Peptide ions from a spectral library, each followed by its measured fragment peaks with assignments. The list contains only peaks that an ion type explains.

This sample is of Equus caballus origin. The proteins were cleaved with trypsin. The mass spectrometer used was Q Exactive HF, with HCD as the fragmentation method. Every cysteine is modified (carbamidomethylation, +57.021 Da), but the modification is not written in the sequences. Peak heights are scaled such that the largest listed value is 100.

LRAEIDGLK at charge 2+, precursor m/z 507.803
84.045(13) "immonium E-H2O"
84.082(45) "immonium K-NH3"
86.097(100) "immonium L/I"
102.056(13) "immonium E"
129.103(62) "y(1)-H2O"
130.087(55) "y(1)-NH3"
147.114(96) "y(1)"
253.167(9) "b(2)-NH3"
260.197(11) "y(2)"
317.220(45) "y(3)"
470.274(14) "b(4)"
498.799(8) "p-H2O++"
698.386(62) "b(6)"
745.410(9) "y(7)"
755.407(69) "b(7)"
840.497(47) "a(8)"
868.493(38) "b(8)"
Match confidence: 99%

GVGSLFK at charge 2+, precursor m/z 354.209
72.082(28) "immonium V"
84.082(4) "immonium K-NH3"
86.097(33) "immonium L/I"
120.082(24) "immonium F"
129.103(100) "a(2)"
130.087(4) "y(1)-NH3"
147.114(11) "y(1)"
157.098(13) "b(2)"
173.129(2) "internal-SL-CO"
201.124(2) "internal-SL"
240.136(13) "internal-GSL-H2O"
258.146(9) "internal-GSL"
276.172(2) "y(2)-H2O"
294.183(16) "y(2)"
345.205(1) "p-H2O++"
405.218(1) "internal-GSLF"
407.265(2) "y(3)"
494.300(2) "y(4)"
533.311(3) "y(5)-H2O"
551.321(30) "y(5)"
Match confidence: 99%

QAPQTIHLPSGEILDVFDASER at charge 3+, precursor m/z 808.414
172.109(35) "a(2)"
175.120(20) "y(1)"
182.093(12) "b(2)-H2O"
200.104(23) "b(2)"
226.119(16) "internal-PQ"
379.703(14) "b(7)-H2O++"
462.232(39) "y(4)"
577.261(20) "y(5)"
690.401(30) "internal-PQTIHL"
724.328(69) "y(6)"
758.400(15) "b(7)-H2O"
759.384(15) "b(7)-NH3"
767.875(14) "y(14)++"
823.398(51) "y(7)"
871.485(15) "b(8)-H2O"
872.471(24) "b(8)-NH3"
938.425(100) "y(8)"
1051.509(67) "y(9)"
1060.548(18) "b(20)++"
1112.574(34) "y(20)++"
1164.589(20) "y(10)"
1242.619(43) "b(12)-NH3"
1355.708(14) "b(13)-NH3"
1534.748(69) "y(14)"
1647.819(13) "y(15)"
Match confidence: 99%

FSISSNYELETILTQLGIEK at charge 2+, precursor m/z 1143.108
201.125(23) "internal-SI"
207.114(15) "a(2)"
217.098(13) "b(2)-H2O"
235.109(37) "b(2)"
258.146(18) "y(2)-H2O"
276.158(21) "y(2)"
330.183(35) "b(3)-H2O"
417.214(13) "b(4)-H2O"
435.227(16) "b(4)"
446.263(65) "y(4)"
559.348(50) "y(5)"
670.384(18) "y(6)-NH3"
687.408(34) "y(6)"
788.455(79) "y(7)"
901.541(100) "y(8)"
911.385(11) "b(8)-NH3"
1014.631(43) "y(9)"
1115.676(84) "y(10)"
1244.717(87) "y(11)"
1357.800(91) "y(12)"
1468.828(15) "y(13)-H2O"
1486.847(82) "y(13)"
1649.909(46) "y(14)"
1763.960(27) "y(15)"
1851.000(25) "y(16)"
1938.027(25) "y(17)"
Match confidence: 99%

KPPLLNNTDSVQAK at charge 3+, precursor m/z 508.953
129.103(100) "y(1)-H2O"
130.087(39) "y(1)-NH3"
147.114(50) "y(1)"
218.150(32) "y(2)"
226.156(20) "b(2)"
228.134(13) "internal-LN"
315.165(13) "y(6)-H2O++"
328.198(20) "y(3)-H2O"
329.185(31) "y(3)-NH3"
346.210(20) "y(3)"
421.281(16) "internal-PPLL"
436.294(35) "b(4)"
445.277(19) "y(4)"
488.266(19) "b(9)-H2O++"
532.313(58) "y(5)"
549.379(24) "b(5)"
646.394(15) "b(6)-NH3"
647.337(69) "y(6)"
663.420(14) "b(6)"
690.366(16) "y(13)-NH3++"
748.387(14) "y(7)"
777.459(20) "b(7)"
Match confidence: 99%

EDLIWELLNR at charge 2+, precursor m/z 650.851
102.056(2) "a(1)"
159.092(7) "immonium W"
175.120(7) "y(1)"
199.181(5) "internal-LI-CO"
217.083(4) "a(2)"
227.067(8) "b(2)-H2O"
227.177(2) "internal-LI"
229.119(2) "internal-DL"
245.078(44) "b(2)"
272.136(3) "y(2)-NH3"
289.164(6) "y(2)"
300.174(2) "internal-IW"
316.131(4) "internal-WE"
330.168(4) "a(3)"
340.152(8) "b(3)-H2O"
358.163(32) "b(3)"
385.221(2) "y(3)-NH3"
402.248(8) "y(3)"
407.221(4) "y(6)-NH3++"
429.216(3) "internal-IWE"
443.252(2) "a(4)"
453.236(2) "b(4)-H2O"
471.246(3) "b(4)"
515.333(18) "y(4)"
626.363(2) "y(5)-H2O"
639.316(3) "b(5)-H2O"
644.375(29) "y(5)"
813.429(4) "y(6)-NH3"
830.455(100) "y(6)"
943.539(23) "y(7)"
1056.621(5) "y(8)"
Match confidence: 99%